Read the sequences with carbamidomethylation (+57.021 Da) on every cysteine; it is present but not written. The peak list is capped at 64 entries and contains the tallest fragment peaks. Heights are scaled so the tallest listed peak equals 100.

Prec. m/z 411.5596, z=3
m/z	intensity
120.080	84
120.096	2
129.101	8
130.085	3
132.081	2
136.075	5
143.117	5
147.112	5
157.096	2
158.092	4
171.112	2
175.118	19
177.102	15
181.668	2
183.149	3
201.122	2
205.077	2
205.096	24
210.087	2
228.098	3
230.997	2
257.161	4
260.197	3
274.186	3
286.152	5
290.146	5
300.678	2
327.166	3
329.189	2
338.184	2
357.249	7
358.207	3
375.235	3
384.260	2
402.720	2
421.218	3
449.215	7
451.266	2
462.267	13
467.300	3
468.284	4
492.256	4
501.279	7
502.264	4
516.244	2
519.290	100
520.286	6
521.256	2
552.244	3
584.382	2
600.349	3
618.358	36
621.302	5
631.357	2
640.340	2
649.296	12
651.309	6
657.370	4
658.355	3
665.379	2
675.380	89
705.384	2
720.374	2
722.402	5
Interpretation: REYAEVQPLK (0.90)
Mods: none | Chemical formula: C55H89N15O17 | Theoretical neutral mass: 1231.6561 Da | Precursor mass error: +0.7 ppm | Share of listed intensity explained: 12% | Backbone bonds with an ion: 6 of 9 | Protein: Adenosylhomocysteinase (ahcY, P9WGV3) | Position in protein: 51-60 | Protein's organism: Mycobacterium tuberculosis
Explained peaks:
120.080	84	none
120.096	2	none
129.101	8	y1-H2O
130.085	3	y1-NH3
132.081	2	none
136.075	5	Imm-Y
143.117	5	none
147.112	5	y1
157.096	2	none
158.092	4	none
171.112	2	none
175.118	19	none
177.102	15	none
181.668	2	none
183.149	3	none
201.122	2	none
205.077	2	none
205.096	24	none
210.087	2	none
228.098	3	none
230.997	2	none
257.161	4	none
260.197	3	y2
274.186	3	none
286.152	5	b2
290.146	5	none
300.678	2	none
327.166	3	none
329.189	2	none
338.184	2	none
357.249	7	y3
358.207	3	none
375.235	3	none
384.260	2	none
402.720	2	none
421.218	3	a3
449.215	7	b3
451.266	2	none
462.267	13	none
467.300	3	y4-H2O
468.284	4	y4-NH3
492.256	4	none
501.279	7	none
502.264	4	none
516.244	2	none
519.290	100	none
520.286	6	none
521.256	2	none
552.244	3	none
584.382	2	y5
600.349	3	none
618.358	36	none
621.302	5	a5
631.357	2	none
640.340	2	none
649.296	12	b5
651.309	6	none
657.370	4	none
658.355	3	none
665.379	2	none
675.380	89	none
705.384	2	none
720.374	2	none
722.402	5	none
Another precursor seems to contribute: FGVGSTVR, charge 2, m/z 411.73; its peaks: y1 175.118, b2 205.096, y2 274.186, y3 375.235, y4 462.267, y5 519.290, y6 618.358, y7 675.380

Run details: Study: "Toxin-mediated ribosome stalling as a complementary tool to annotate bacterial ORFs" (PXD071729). Derived from Mycobacterium tuberculosis H37Rv. Digest: trypsin. The spectra were recorded on Orbitrap Eclipse.